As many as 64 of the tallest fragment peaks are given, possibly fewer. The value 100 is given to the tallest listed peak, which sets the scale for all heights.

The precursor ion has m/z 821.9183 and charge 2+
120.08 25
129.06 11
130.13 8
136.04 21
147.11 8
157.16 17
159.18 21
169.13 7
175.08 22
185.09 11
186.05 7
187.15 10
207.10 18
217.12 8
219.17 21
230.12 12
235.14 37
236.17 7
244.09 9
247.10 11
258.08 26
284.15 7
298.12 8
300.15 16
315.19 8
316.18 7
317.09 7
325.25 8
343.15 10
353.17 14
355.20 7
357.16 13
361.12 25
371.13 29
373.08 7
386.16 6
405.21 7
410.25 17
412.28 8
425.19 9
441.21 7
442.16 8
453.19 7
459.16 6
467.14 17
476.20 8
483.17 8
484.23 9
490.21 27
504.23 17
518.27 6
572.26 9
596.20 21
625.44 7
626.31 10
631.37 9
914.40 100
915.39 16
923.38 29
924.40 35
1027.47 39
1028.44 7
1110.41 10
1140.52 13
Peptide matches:
1. YALGEWPSLNAFFK 90%
Mods: none | Chemical formula: C81H111N17O20 | Theoretical neutral mass: 1641.8191 Da | Matched intensity: 19% | Bond coverage: 6 of 13 | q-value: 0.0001 | Organism: Salmonella phage | Neutral mass: 1641.822 Da
Annotated peaks: b2 = 235.14, y8 = 923.38, Imm-F = 120.08, Imm-W = 159.18, a2 = 207.10, y1-H2O = 129.06, y5 = 626.31, b2-H2O = 217.12, y1 = 147.11, y3 = 441.21, b4 = 405.21

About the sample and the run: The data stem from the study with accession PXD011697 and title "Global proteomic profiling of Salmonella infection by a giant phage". The sample derives from Salmonella phage SPN3US. Experimental condition: material: cells; medium: M9CA medium with glucose. Enzyme used for proteolysis: trypsin. Instrument of acquisition: Orbitrap Fusion Lumos. MS2 resolution: low (0.5 m/z tolerance).